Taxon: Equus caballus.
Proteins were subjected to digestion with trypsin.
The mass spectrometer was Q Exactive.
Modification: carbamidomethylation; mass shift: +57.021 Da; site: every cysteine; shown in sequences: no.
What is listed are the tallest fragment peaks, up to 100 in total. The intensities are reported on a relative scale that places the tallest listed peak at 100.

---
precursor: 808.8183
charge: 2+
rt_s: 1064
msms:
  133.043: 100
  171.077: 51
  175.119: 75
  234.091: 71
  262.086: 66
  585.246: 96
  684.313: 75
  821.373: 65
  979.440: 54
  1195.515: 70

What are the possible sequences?
CTCSESAHVSCYR
Conf.: near certain, 99%

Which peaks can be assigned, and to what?
175.119: y1
585.246: y4
684.313: y5
821.373: y6
979.440: y8
1195.515: y10
262.086: b2
133.043: a1
234.091: a2

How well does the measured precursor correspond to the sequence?
Calculated m/z: 808.8161; error: +2.7 ppm.